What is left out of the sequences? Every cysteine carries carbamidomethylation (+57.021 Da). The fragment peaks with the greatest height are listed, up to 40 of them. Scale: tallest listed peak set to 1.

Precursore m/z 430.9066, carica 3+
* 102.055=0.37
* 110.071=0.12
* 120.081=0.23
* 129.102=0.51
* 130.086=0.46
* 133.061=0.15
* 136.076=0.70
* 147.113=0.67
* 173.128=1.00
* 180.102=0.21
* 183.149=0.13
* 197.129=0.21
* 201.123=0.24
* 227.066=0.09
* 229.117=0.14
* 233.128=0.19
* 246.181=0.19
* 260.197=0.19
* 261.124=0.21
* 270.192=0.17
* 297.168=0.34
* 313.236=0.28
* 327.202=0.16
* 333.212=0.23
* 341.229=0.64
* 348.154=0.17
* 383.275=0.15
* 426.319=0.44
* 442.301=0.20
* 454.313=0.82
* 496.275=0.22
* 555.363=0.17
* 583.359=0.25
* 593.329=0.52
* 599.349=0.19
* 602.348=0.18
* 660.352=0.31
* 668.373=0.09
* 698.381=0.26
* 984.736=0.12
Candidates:
* RIAIEDPYSVK, firm, 99%
Molecular formula: C58H95N15O18
Monoisotopic mass: 1289.6980 Da
Precursor mass error: +0.0 ppm
Intensity explained: 66%
Protein match: Terminal uridylyltransferase 7 (TUT7, Q5VYS8)
Location: 592-602
Protein's organism: Homo sapiens
Stretches of unproven order: R1-I2
Explained peaks:
  147.113 y1
  246.181 y2
  333.212 y3
  496.275 y4
  593.329 y5
  297.168 y5^2
  270.192 b2
  341.229 b3
  454.313 b4
  583.359 b5
  698.381 b6
  129.102 y1-H2O
  130.086 y1-NH3
  313.236 a3
  426.319 a4
  555.363 a5
  233.128 int. PY-CO
  261.124 int. PY
  348.154 int. PYS
  102.055 Imm-E
  136.076 Imm-Y

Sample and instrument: Source organism: Homo sapiens. Sample conditions: method: Q Exactive, LC-MS/MS. Proteolysis was carried out with trypsin. The data were collected using HCD fragmentation.